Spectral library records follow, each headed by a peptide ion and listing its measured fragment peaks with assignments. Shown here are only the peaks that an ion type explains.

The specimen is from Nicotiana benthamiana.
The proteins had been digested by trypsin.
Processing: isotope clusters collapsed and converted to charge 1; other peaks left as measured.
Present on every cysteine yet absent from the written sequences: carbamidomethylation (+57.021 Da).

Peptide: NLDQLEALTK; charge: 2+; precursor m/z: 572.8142
mass=101.071;height=6 "imm Q" | mass=102.055;height=3 "imm E" | mass=129.102;height=12 "y1-H2O+" | mass=130.086;height=5 "y1-NH3+" | mass=147.113;height=14 "y1+" | mass=200.139;height=100 "a2+" | mass=211.108;height=5 "b2-NH3+" | mass=228.134;height=30 "b2+" | mass=244.093;height=6 "int DQ" | mass=248.160;height=12 "y2+"
mass=314.171;height=5 "int LEA" | mass=343.161;height=6 "b3+" | mass=357.177;height=5 "int LDQ" | mass=361.245;height=7 "y3+" | mass=392.731;height=3 "y7-H2O++" | mass=432.281;height=13 "y4+" | mass=561.323;height=18 "y5+" | mass=674.408;height=22 "y6+" | mass=785.441;height=11 "y7-NH3+" | mass=802.466;height=20 "y7+"
mass=899.481;height=5 "y8-H2O+" | mass=900.472;height=4 "y8-NH3+" | mass=917.493;height=95 "y8+" | mass=1030.583;height=4 "y9+"
Match probability: 99%

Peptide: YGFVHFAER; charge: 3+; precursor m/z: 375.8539
mass=110.071;height=20 "imm H" | mass=120.081;height=12 "imm F" | mass=136.076;height=100 "imm Y" | mass=175.119;height=11 "y1+" | mass=177.102;height=11 "int GF-CO" | mass=193.097;height=2 "a2+" | mass=205.097;height=10 "int GF" | mass=209.140;height=2 "int VH-CO" | mass=221.092;height=2 "b2+" | mass=237.134;height=4 "int VH"
mass=285.133;height=2 "int HF" | mass=304.164;height=2 "y2+" | mass=368.160;height=1 "b3+" | mass=384.203;height=1 "int FVH" | mass=441.225;height=4 "int GFVH" | mass=522.267;height=36 "y4+" | mass=659.325;height=86 "y5+" | mass=758.394;height=24 "y6+" | mass=905.462;height=5 "y7+" | mass=962.483;height=38 "y8+"
Match probability: 99%

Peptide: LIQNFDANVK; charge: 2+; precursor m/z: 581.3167
mass=101.071;height=25 "imm Q" | mass=120.081;height=16 "imm F" | mass=129.102;height=26 "y1-H2O+" | mass=130.086;height=7 "y1-NH3+" | mass=147.113;height=19 "y1+" | mass=199.180;height=100 "a2+" | mass=227.175;height=23 "b2+" | mass=242.150;height=6 "int IQ" | mass=243.109;height=7 "int QN" | mass=246.181;height=7 "y2+"
mass=347.182;height=4 "y6++" | mass=355.234;height=6 "b3+" | mass=360.224;height=9 "y3+" | mass=431.261;height=22 "y4+" | mass=468.233;height=7 "y8++" | mass=546.288;height=20 "y5+" | mass=693.356;height=24 "y6+" | mass=790.369;height=4 "y7-NH3+" | mass=807.398;height=52 "y7+" | mass=917.445;height=58 "y8-H2O+"
mass=918.430;height=33 "y8-NH3+" | mass=935.457;height=56 "y8+" | mass=1048.539;height=8 "y9+"
Match probability: 99%